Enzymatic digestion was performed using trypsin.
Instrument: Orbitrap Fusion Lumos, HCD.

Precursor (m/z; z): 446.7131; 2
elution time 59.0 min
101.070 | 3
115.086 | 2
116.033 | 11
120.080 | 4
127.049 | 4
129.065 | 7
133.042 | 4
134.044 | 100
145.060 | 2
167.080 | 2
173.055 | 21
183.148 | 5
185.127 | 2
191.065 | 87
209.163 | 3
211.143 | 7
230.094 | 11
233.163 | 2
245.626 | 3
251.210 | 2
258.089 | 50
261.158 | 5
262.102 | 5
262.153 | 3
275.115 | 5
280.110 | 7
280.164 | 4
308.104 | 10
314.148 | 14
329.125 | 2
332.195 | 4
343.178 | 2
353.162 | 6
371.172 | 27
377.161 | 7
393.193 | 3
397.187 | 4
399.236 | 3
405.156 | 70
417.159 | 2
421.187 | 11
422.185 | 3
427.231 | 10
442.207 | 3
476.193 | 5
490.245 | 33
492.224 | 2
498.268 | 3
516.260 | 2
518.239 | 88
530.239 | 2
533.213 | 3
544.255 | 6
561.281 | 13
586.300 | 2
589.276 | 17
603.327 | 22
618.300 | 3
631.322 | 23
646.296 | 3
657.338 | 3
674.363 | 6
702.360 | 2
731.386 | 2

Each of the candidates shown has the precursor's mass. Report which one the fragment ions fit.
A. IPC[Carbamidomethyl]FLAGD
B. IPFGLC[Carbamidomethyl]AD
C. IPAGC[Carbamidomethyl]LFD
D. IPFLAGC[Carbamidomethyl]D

IPC[Carbamidomethyl]FLAGD, choice A. A count of matched b and y ions gives 8 for A, 2 for B, 2 for C and 2 for D.

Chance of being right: 0.99
Annotated peaks: 101.070 -> AG-CO internal | 116.033 -> y1-H2O | 120.080 -> Imm-F | 129.065 -> AG internal | 133.042 -> Imm-C(cam) | 134.044 -> y1 | 173.055 -> y2-H2O | 183.148 -> a2 | 185.127 -> LA internal | 191.065 -> y2 | 211.143 -> b2 | 230.094 -> PC[Carbamidomethyl]-CO internal | 233.163 -> FL-CO internal | 258.089 -> PC[Carbamidomethyl] internal | 261.158 -> FL internal | 262.102 -> y3 | 280.110 -> C[Carbamidomethyl]F-CO internal | 308.104 -> C[Carbamidomethyl]F internal | 332.195 -> FLA internal | 343.178 -> a3 | 353.162 -> b3-H2O | 371.172 -> b3 | 405.156 -> PC[Carbamidomethyl]F internal | 421.187 -> C[Carbamidomethyl]FL internal | 490.245 -> a4 | 492.224 -> C[Carbamidomethyl]FLA internal | 518.239 -> b4 | 589.276 -> PC[Carbamidomethyl]FLA internal | 603.327 -> a5 | 631.322 -> b5 | 646.296 -> PC[Carbamidomethyl]FLAG internal | 674.363 -> a6 | 702.360 -> b6